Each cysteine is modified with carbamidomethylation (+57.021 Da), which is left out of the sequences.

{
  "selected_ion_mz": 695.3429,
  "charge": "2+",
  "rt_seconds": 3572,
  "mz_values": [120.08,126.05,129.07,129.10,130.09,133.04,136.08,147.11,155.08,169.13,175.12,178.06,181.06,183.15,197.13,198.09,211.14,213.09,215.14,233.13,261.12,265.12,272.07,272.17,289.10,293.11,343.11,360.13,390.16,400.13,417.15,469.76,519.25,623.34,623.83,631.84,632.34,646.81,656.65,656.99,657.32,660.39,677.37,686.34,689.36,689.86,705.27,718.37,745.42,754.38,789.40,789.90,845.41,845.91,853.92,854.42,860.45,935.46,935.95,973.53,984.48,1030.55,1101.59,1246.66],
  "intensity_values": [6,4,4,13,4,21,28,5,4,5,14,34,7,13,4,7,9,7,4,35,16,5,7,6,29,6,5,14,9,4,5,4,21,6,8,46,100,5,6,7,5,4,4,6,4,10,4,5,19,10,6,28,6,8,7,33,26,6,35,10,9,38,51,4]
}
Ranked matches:
* CQAGLDLLGSAER: secure
Modifications: only the fixed ones
Formula: C56H96N18O21S
Theoretical neutral mass: 1388.6718 Da
Precursor error: -0.4 ppm
Taxon: Dicentrarchus labrax
Stretches of unproven order: C1-Q2, G9-E12
Marked peaks: 175.12 is y1, 519.25 is y5, 745.42 is y7, 860.45 is y8, 973.53 is y9, 1030.55 is y10, 1101.59 is y11, 289.10 is b2, 360.13 is b3, 417.15 is b4, 272.07 is b2-NH3, 343.11 is b3-NH3, 400.13 is b4-NH3, 133.04 is a1, 686.34 is p-H2O 2+, 129.07 is int(AG)

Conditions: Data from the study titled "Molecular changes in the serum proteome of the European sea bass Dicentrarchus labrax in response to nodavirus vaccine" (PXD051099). The sample material stems from Dicentrarchus labrax. The sample: material: blood serum. The digesting enzyme was trypsin. Note that the instrument was Orbitrap Exploris 480.